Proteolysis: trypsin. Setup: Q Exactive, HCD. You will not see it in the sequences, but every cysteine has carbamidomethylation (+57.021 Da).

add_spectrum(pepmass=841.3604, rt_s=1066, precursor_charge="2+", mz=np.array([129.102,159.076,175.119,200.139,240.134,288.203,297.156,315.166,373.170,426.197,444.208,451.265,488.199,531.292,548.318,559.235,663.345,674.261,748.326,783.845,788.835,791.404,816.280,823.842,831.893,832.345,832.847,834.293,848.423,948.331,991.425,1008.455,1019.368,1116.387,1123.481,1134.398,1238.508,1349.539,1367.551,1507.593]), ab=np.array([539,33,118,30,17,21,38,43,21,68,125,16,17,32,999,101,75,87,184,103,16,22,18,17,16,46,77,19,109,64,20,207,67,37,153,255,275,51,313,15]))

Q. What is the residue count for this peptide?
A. It contains 14 residues.

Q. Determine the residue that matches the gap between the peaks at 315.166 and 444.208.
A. The match is glutamate (E): gap 129.042, residue mass 129.043.

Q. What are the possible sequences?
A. {"DAKEDDCGQDPYIR": "high"}

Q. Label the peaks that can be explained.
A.
| m/z | ion |
|---|---|
| 159.076 | a2 |
| 175.119 | y1 |
| 200.139 | AK internal |
| 288.203 | y2 |
| 297.156 | b3-H2O |
| 315.166 | b3 |
| 373.170 | KED internal |
| 426.197 | b4-H2O |
| 444.208 | b4 |
| 451.265 | y3 |
| 488.199 | KEDD internal |
| 531.292 | y4-NH3 |
| 548.318 | y4 |
| 559.235 | b5 |
| 663.345 | y5 |
| 674.261 | b6 |
| 748.326 | y12(2+) |
| 783.845 | y13(2+) |
| 791.404 | y6 |
| 816.280 | b7-H2O |
| 832.345 | p-H2O(2+) |
| 832.847 | p-NH3(2+) |
| 834.293 | b7 |
| 848.423 | y7 |
| 991.425 | y8-NH3 |
| 1008.455 | y8 |
| 1019.368 | b9 |
| 1116.387 | b10-H2O |
| 1123.481 | y9 |
| 1134.398 | b10 |
| 1238.508 | y10 |
| 1349.539 | y11-H2O |
| 1367.551 | y11 |
| 1507.593 | b13 |

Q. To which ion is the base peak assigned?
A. What appears at m/z 548.318 is y4, namely the last 4 residues (PYIR), charge 1+.